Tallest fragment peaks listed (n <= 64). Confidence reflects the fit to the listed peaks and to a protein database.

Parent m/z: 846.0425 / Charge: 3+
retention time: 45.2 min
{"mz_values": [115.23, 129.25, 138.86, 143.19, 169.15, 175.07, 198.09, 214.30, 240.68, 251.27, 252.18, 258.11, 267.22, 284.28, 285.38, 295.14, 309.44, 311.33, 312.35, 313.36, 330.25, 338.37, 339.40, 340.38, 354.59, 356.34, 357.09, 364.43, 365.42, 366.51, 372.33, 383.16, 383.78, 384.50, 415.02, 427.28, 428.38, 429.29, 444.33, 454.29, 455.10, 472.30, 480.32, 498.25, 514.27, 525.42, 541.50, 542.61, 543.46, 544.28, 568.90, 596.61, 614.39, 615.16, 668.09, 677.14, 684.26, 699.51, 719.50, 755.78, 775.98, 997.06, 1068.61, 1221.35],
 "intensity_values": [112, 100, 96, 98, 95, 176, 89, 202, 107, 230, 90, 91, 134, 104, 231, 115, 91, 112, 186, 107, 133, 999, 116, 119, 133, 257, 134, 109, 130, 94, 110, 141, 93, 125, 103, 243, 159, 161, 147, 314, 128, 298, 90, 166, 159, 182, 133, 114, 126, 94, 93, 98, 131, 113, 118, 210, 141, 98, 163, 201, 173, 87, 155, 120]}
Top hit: GGGSAAAAAAAAASGGAGSDNSVEHSDYR picked at isotope +1
Certainty: highly likely, 85%
Modified residues: none; Formula: C100H155N35O43; Monoisotopic mass: 2534.1018 Da; Intensity explained: 34%; Protein match: Pre-B-cell leukemia transcription factor 1 (Pbx1, P41778); Species: Mus musculus; Observed mass: 2535.106 Da (M+1 peak); Stretches of unproven order: G3-A5, A9-S14, G15-S19, D20-E24, H25-D27
Marked peaks:
y2 338.37
b7-H2O 454.29
b7 472.30
y5 677.14
y1 175.07
y15++ 775.98
b6-H2O 383.16
b5 330.25
b16-H2O++ 541.50
b9 or b18++ 614.39
b7-H2O isotope 455.10
b8 543.46
y10 1221.35
b2 115.23
y21++ 997.06

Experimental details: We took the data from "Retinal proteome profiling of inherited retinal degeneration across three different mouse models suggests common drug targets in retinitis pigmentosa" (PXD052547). Organism(s): Mus musculus. Experimental condition: material: retina; genotype: RhoP23H/WT heterozygous; health: retinitis pigmentosa model (autosomal dominant). Peptides were generated by digestion with trypsin. Spectra were acquired by HCD fragmentation; the instrument was Orbitrap Fusion Lumos. Low-resolution MS/MS; allow 0.5 m/z on fragment masses.